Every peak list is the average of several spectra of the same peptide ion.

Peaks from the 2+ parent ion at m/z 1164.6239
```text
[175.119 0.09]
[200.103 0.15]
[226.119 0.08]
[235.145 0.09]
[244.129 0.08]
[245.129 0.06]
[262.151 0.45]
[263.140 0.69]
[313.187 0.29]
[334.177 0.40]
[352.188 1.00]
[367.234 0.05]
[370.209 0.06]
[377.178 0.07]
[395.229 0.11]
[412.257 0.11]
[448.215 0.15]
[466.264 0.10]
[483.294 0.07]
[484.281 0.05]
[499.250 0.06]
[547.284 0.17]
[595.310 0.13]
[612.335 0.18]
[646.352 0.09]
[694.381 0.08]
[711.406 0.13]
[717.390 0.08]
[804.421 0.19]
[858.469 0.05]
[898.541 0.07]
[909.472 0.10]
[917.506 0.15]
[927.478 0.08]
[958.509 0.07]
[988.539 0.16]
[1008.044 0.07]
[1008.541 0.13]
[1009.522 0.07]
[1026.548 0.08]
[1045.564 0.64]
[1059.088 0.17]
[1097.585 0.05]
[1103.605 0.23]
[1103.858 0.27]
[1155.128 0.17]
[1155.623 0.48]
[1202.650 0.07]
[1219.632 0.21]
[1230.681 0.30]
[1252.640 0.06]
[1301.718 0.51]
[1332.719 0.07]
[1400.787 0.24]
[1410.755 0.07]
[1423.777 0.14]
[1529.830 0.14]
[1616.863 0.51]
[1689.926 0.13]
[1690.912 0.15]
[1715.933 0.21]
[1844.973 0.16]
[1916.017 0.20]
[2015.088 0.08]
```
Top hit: QAIVAEVSEVAK(cm)GALSAVVADSR
Chance of being right: 99%
PTMs: carboxymethylation on K12 | Molecular formula: C99H170N28O36 | Calculated monoisotopic mass: 2327.2333 Da | Share of listed intensity explained: 40% | Residues the ladder does not order: Q1-A2, S8-E9
Fragment ions: 175.12 is y1+ | 262.15 is y2+ | 377.18 is y3+ | 448.22 is y4+ | 547.28 is y5+ | 646.35 is y6+ | 717.39 is y7+ | 804.42 is y8+ | 917.51 is y9+ | 988.54 is y10+ | 1045.56 is y11+ | 1008.54 is y20++ | 200.10 is b2+ | 313.19 is b3+ | 412.26 is b4+ | 483.29 is b5+ | 612.34 is b6+ | 711.41 is b7+ | 927.48 is b9+ | 1026.55 is b10+ | 1097.59 is b11+ | 395.23 is b4-NH3+ | 466.26 is b5-NH3+ | 595.31 is b6-NH3+ | 694.38 is b7-NH3+ | 909.47 is b9-H2O+ | 1009.52 is b10-NH3+ | 1155.62 is precursor-H2O++ | 244.13 is internal-K(cm)G

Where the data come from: The analysed material came from Escherichia coli. Fragmentation = HCD.